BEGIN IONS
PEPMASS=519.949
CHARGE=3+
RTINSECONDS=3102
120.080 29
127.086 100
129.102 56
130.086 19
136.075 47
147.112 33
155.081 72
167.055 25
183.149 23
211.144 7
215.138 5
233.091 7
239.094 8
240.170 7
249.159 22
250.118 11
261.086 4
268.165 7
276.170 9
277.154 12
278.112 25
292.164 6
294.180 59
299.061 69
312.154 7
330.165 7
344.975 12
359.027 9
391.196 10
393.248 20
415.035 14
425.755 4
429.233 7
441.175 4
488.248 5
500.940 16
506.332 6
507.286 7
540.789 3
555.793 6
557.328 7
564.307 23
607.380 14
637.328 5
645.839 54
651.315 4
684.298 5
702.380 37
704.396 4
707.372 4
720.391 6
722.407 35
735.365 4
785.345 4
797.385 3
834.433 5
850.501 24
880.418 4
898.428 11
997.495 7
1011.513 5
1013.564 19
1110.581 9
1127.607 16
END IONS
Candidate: GPIYNYKDTIVFK (firm, 99%)
Intensity explained: 78%; Bond coverage: 12 of 12; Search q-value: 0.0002; Organism: Homo sapiens; Order taken from the database: none
Fragment ions: Imm-F 120.080 | a(2) 127.086 | y(1)-H2O 129.102 | y(1)-NH3 130.086 | Imm-Y 136.075 | y(1) 147.112 | b(2) 155.081 | int. PI-CO 183.149 | int. PI 211.144 | int. TI 215.138 | a(3) 240.170 | int. YN-CO 250.118 | b(3) 268.165 | y(2)-H2O 276.170 | y(2)-NH3 277.154 | int. YN 278.112 | int. YK 292.164 | y(2) 294.180 | int. DTI-H2O 312.154 | int. DTI 330.165 | int. IYN 391.196 | y(3) 393.248 | y(7)^2+ 425.755 | int. DTIV 429.233 | int. YNY 441.175 | int. PIYN 488.248 | y(12)^3+ 500.940 | y(4) 506.332 | y(8)^2+ 507.286 | y(9)-NH3^2+ 555.793 | y(9)^2+ 564.307 | y(5) 607.380 | y(10)-NH3^2+ 637.328 | y(10)^2+ 645.839 | int. PIYNY 651.315 | y(11)^2+ 702.380 | y(6)-H2O 704.396 | y(6) 722.407 | y(7) 850.501 | y(8) 1013.564 | y(9)-NH3 1110.581 | y(9) 1127.607

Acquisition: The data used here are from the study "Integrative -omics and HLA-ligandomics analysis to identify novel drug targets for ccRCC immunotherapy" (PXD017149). Origin (species): Homo sapiens. A protease was not used on the sample before the peptides were measured. Instrument: LTQ Orbitrap; fragmentation: HCD.